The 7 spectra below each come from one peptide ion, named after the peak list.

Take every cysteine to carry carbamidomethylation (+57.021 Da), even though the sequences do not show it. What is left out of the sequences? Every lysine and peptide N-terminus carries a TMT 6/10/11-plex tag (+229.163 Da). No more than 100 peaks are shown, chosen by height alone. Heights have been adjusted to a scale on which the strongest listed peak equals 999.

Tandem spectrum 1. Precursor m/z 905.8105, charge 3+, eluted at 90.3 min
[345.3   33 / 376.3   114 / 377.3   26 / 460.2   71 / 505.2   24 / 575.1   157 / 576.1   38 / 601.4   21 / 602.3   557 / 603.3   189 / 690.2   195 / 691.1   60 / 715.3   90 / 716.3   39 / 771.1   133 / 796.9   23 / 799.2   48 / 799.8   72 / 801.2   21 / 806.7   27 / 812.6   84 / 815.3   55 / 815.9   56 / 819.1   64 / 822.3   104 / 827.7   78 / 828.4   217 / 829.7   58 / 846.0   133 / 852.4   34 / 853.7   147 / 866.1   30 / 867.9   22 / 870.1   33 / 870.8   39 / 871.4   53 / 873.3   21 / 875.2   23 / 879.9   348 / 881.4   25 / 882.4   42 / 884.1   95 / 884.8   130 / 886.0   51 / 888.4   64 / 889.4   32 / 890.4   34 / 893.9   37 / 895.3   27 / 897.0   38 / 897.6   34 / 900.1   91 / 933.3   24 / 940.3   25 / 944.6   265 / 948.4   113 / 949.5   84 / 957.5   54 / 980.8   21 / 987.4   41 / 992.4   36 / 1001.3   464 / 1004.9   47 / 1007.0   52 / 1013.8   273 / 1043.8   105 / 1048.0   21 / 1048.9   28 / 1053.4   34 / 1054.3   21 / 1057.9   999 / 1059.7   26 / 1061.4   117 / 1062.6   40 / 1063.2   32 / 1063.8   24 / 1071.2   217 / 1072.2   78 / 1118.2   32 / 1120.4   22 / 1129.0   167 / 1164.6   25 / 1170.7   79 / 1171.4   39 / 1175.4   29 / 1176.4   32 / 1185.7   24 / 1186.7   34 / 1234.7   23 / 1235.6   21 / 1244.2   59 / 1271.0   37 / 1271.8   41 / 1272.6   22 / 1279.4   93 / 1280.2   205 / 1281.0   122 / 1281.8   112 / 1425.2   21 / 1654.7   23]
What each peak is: y1+ +K 376.3, y2+ +E 505.2, y3+ +P 602.3, y4+ +I 715.3, y5+ +L 828.4, y6+ +E 957.5, y9++ +PKE 771.1, y12++ +IGG 884.8, y14++ +EE 1013.8, y15++ +D 1071.2, y16++ +D 1129.0, b1+ +D 345.3, b2+ +D 460.2, b3+ +D 575.1, b4+ +D 690.2, b7+ +EEI 1061.4, b9+ +GG 1175.4, b10+ +P 1272.6, b12++ +KE 879.9, b13++ +E 944.6, b14++ +L 1001.3, b15++ +I 1057.9, b5-H2O+ 801.2, precursor-H2O+++ 900.1, y1+ 13C 377.3, b3+ 13C 576.1, y3+ 13C 603.3, b4+ 13C 691.1, y4+ 13C 716.3
Assignment: DDDDEEIGGPKEELIPEK, 99%
Monoisotopic mass: 2714.4107 Da | Error: -0.4 ppm | Cleavages seen: 14 of 17 | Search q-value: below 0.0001 | Order not shown by the fragments: K11-E12

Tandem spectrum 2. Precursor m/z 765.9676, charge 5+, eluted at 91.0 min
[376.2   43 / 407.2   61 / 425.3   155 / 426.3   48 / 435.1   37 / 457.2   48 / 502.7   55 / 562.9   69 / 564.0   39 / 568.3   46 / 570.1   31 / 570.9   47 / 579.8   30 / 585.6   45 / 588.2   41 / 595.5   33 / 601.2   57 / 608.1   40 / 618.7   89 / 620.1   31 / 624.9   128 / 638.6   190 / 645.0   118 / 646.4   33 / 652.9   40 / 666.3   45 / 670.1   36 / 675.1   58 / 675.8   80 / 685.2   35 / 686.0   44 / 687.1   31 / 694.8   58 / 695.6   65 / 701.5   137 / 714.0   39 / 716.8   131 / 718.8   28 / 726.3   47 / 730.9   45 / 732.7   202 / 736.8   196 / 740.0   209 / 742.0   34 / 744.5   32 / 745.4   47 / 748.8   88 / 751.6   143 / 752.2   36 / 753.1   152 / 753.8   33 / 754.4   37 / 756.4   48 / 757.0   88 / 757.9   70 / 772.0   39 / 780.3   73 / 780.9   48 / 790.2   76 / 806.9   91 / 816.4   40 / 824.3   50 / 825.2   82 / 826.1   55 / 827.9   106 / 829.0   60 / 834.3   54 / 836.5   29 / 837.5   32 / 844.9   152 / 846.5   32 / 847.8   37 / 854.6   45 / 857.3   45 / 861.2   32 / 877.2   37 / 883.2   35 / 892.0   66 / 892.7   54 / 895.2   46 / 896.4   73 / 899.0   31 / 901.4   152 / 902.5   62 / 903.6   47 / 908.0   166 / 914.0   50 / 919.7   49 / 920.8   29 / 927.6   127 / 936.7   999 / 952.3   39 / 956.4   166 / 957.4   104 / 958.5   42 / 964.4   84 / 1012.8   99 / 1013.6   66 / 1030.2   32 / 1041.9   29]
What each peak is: y14++ 844.9, b14++ 956.4, b5+ or y15++ 901.4
Assignment: EYYSEADASHCIQQILEAVLHCHQM[+15.9949]GVVHR, 99%
Monoisotopic mass: 3824.8024 Da | Error: -0.2 ppm | Cleavages seen: 2 of 29 | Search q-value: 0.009 | Order not shown by the fragments: E1-Q14, E17-R30

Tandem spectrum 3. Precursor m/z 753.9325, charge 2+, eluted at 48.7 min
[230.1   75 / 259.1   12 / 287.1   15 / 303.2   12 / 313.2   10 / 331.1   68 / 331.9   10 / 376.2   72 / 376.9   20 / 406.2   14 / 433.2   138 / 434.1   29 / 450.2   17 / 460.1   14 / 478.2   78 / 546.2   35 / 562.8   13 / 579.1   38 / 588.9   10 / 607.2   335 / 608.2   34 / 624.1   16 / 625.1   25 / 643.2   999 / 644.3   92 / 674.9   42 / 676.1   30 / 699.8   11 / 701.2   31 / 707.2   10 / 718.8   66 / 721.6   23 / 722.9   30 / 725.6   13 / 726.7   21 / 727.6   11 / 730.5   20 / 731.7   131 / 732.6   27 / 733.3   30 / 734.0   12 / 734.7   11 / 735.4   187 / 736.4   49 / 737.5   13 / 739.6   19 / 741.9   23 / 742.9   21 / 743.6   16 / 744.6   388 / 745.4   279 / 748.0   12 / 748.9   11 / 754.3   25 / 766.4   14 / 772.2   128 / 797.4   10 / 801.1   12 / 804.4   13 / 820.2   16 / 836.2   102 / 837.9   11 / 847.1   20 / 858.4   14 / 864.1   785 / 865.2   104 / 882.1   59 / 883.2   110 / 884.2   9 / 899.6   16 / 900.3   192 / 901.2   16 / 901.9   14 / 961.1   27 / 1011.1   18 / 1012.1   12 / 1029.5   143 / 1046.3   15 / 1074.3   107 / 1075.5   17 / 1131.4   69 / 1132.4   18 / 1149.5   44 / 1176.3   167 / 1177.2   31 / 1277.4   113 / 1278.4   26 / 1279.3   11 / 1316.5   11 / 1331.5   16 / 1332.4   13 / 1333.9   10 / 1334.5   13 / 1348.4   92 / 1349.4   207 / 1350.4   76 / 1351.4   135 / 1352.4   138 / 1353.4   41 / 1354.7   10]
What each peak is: y1+ +K 376.2, y2+ +G 433.2, y3+ +L 546.2, y4+ +P 643.2, y5+ +E 772.2, y6+ +Q 900.3, y7+ +E 1029.5, y8+ +F 1176.3, b1+ +T 331.1, b2+ +F 478.2, b3+ +E 607.2, b4+ +Q 735.4, b5+ +E 864.1, b6+ +P 961.1, b7+ +L 1074.3, b8+ +G 1131.4, y6-NH3+ 883.2, a3+ 579.1, a5+ 836.2, precursor-H2O++ 744.6, y2+ 13C 434.1, b3+ 13C 608.2, y4+ 13C 644.3, b4+ 13C 736.4, b5+ 13C 865.2, y6-NH3+ 13C 884.2, y6+ 13C 901.2, b7+ 13C 1075.5, b8+ 13C 1132.4, y8+ 13C 1177.2
Assignment: TFEQEPLGK, 99%
Monoisotopic mass: 1505.8495 Da | Error: +0.6 ppm | Cleavages seen: 8 of 8 | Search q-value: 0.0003 | Order not shown by the fragments: none

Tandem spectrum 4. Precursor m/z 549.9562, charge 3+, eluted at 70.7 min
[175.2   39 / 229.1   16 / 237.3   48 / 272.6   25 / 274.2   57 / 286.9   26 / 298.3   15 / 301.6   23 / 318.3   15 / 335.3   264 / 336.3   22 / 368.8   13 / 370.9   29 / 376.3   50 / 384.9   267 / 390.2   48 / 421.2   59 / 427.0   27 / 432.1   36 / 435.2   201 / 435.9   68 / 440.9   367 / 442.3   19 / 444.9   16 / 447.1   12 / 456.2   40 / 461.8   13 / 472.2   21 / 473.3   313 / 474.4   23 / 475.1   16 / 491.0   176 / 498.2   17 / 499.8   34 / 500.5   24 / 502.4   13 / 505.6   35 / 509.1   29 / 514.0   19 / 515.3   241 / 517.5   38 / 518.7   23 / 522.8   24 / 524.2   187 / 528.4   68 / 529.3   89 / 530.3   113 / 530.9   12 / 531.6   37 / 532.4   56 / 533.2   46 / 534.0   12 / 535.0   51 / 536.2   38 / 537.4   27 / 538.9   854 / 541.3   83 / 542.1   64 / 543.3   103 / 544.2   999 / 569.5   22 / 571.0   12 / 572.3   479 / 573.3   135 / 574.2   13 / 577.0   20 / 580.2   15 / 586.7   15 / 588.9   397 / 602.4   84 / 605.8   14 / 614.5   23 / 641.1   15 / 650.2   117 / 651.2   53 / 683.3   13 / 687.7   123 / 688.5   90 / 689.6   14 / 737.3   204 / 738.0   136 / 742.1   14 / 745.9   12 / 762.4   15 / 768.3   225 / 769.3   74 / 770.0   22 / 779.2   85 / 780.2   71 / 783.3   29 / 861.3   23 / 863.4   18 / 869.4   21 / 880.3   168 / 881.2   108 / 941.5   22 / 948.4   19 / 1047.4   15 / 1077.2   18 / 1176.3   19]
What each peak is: y1+ +R 175.2, y2+ +V 274.2, y3+ +F 421.2, y5+ +DN 650.2, y6+ +E 779.2, y6++ 390.2, y7+ +T 880.3, y7++ 440.9, y9++ +PV 538.9, b2+ +EN 473.3, b3+ +V 572.3, b4++ +P 335.3, b5+ +V 768.3, b5++ 384.9, b6+ +T 869.4, b6++ 435.2, b7++ +E 499.8, b10++ +DNF 687.7, b11++ +V 737.3, b2-NH3+ 456.2, b7-H2O++ 491.0, b2+ 13C 474.4, b3+ 13C 573.3, b5+ 13C 769.3, y7+ 13C 881.2
Assignment: ENVPVTEDNFVR, 99%
Monoisotopic mass: 1646.8467 Da | Error: +0.0 ppm | Cleavages seen: 9 of 11 | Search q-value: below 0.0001 | Order not shown by the fragments: E1-N2, D8-N9

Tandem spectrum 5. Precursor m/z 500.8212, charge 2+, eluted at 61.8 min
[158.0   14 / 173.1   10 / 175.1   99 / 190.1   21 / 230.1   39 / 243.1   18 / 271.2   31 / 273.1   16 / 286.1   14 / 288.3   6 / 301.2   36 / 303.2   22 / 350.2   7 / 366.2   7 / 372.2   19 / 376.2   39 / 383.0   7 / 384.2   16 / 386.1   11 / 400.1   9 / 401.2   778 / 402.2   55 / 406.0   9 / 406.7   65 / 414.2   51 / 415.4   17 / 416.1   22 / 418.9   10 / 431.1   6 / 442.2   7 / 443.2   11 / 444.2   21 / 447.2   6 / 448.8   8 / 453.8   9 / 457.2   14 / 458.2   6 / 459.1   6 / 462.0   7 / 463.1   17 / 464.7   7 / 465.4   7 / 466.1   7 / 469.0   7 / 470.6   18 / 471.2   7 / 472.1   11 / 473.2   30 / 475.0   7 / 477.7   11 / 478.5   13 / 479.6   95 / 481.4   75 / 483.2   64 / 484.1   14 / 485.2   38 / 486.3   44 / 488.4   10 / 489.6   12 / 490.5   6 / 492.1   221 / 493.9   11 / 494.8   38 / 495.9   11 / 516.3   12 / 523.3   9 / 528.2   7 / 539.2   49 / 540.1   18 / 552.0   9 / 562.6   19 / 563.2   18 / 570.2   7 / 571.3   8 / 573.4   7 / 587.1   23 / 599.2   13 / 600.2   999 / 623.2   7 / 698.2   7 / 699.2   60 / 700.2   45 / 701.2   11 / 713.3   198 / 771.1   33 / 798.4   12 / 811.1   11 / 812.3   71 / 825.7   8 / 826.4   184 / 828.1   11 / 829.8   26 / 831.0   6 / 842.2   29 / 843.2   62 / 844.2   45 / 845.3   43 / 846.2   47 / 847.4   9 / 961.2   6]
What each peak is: y1+ +R 175.1, y3+ +IL 401.2, y5+ +AD 587.1, b1+ +A 301.2, b2+ +L 414.2, b3+ +A 485.2, b4+ +D 600.2, b5+ +I 713.3, b6+ +L 826.4, y2-NH3+ 271.2, y3+ 13C 402.2
Assignment: ALADILR, 99%
Monoisotopic mass: 999.6280 Da | Error: -0.1 ppm | Cleavages seen: 6 of 6 | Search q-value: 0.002 | Order not shown by the fragments: none

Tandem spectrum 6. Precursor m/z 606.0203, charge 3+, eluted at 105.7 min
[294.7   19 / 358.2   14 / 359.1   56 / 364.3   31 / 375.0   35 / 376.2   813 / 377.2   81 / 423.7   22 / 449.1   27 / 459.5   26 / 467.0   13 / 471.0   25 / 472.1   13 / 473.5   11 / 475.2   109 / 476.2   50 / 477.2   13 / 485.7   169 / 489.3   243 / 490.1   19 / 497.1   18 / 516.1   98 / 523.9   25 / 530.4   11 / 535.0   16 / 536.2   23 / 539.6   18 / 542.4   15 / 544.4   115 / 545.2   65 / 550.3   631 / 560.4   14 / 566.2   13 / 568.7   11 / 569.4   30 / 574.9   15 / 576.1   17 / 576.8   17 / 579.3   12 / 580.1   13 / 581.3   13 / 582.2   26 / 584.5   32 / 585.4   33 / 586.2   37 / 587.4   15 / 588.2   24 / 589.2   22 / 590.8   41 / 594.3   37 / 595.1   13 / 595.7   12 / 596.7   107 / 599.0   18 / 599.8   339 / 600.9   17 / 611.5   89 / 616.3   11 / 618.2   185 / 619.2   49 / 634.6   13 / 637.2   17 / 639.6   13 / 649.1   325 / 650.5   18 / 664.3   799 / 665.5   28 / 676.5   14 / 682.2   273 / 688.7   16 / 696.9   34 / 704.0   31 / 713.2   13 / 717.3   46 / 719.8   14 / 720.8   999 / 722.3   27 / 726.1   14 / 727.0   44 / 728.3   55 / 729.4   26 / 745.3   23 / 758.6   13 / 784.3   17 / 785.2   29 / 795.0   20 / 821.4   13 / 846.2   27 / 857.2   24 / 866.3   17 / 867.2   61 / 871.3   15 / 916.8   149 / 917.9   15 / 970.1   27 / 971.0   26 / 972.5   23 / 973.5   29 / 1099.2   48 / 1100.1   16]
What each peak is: y1+ +K 376.2, y2+ +L 489.3, y3+ +E 618.2, y4+ +V 717.3, y5++ +E 423.7, y7++ +QI 544.4, b5+ 857.2, b6++ +I 485.7, b7++ +E 550.3, b8++ +V 599.8, b9++ +E 664.3, b10++ +L 720.8, b3-H2O+ 582.2, y1+ 13C 377.2, y2+ 13C 490.1, y3+ 13C 619.2
Assignment: QELEQIEVELK, 99%
Monoisotopic mass: 1815.0395 Da | Error: -0.2 ppm | Cleavages seen: 7 of 10 | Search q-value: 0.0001 | Order not shown by the fragments: Q1-E4

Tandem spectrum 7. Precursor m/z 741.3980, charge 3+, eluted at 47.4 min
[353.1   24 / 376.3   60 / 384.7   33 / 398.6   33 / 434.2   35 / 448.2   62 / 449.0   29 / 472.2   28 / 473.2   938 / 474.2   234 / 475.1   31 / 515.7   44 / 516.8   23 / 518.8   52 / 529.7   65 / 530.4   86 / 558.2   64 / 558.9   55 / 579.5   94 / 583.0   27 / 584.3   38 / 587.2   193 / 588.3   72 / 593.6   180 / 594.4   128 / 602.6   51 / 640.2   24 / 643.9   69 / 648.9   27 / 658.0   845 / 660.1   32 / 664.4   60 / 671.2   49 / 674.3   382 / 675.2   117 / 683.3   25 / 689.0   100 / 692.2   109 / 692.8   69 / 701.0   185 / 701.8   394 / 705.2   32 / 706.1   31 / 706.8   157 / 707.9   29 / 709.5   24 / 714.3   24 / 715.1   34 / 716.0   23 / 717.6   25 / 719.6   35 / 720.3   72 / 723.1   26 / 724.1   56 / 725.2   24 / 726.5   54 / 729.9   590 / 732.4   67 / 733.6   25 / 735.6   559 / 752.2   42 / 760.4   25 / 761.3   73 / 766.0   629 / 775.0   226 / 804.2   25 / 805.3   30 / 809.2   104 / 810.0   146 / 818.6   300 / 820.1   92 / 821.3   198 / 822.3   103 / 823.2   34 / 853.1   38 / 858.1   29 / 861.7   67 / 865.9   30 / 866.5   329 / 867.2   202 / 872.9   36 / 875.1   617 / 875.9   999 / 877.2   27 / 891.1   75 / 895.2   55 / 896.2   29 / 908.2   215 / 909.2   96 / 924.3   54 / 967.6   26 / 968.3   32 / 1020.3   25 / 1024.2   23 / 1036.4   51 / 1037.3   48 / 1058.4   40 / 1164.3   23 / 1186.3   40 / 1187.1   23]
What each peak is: y2+ +PK 473.2, y3+ +N 587.2, y4+ +S 674.3, y5+ +F 821.3, y6+ +S 908.2, y7+ +Q 1036.4, b7+ 1058.4, b9++ +GA 593.6, b10++ +Q 658.0, b11++ +S 701.8, b12++ +F 775.0, b13++ +S 818.6, b14++ +N 875.9, b11-H2O++ 692.2, b13-H2O++ 809.2, precursor-H2O+++ 735.6, y2+ 13C 474.2, y3+ 13C 588.3, y4+ 13C 675.2, y6+ 13C 909.2
Assignment: VLHGCVYGAQSFSNPK, 99%
Monoisotopic mass: 2221.1720 Da | Error: +0.1 ppm | Cleavages seen: 7 of 15 | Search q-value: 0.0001 | Order not shown by the fragments: V1-Y7, G8-A9, P15-K16

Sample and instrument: Taxon: Mus musculus. The study asks how loss of sacsin, the protein mutated in the inherited cerebellar ataxia ARSACS, causes cellular deficits. Sacsin knockout and wild type human SH-SY5Y cells and mouse primary cortical neurons were profiled by proteome, phosphoproteome, kinome and surfaceome analyses. The single run here is a TMT-multiplexed primary neuron proteome search result that combines both genotypes. Proteolysis: trypsin. Which fragmentation method? CID. Expect fragment mass errors of up to 0.5 m/z.